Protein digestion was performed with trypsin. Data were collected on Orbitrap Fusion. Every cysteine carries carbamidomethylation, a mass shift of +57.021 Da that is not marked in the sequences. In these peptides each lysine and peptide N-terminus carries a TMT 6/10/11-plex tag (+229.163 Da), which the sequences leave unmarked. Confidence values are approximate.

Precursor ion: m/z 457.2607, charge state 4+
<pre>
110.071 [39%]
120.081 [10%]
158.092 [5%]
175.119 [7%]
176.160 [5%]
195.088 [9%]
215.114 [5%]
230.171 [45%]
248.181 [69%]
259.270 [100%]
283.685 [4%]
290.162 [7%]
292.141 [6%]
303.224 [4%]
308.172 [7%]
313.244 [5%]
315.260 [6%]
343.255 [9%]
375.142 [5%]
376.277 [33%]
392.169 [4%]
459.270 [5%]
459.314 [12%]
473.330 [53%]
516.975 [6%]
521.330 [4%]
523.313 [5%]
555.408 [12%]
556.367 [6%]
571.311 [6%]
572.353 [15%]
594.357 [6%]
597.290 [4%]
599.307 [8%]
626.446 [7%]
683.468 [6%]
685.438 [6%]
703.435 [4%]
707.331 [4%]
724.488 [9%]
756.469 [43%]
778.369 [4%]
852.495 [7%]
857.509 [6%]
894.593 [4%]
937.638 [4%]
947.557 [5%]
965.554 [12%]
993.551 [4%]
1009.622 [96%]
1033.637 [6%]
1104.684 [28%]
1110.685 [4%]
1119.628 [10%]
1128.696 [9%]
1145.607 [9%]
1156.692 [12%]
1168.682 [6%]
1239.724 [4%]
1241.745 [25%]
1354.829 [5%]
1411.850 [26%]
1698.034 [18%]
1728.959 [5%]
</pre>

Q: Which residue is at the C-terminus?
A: K = lysine.

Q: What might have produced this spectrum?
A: HKLGDFM(ox)M(ox)K 99%

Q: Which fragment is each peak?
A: y1 +K = 376.277 | y2 +M(ox) = 523.313 | b2 +HK = 724.488 | b4 +LG = 894.593 | b5 +D = 1009.622 | b6 +F = 1156.692 | y2-CH4SO = 459.314 | b7-CH4SO = 1239.724 | a6 = 1128.696 | H immonium = 110.071 | F immonium = 120.081 | whole tag = 230.171

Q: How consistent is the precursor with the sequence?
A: The deviation from the calculated m/z of 457.2622 is -3.4 ppm.

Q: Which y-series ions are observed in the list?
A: y1 and y2.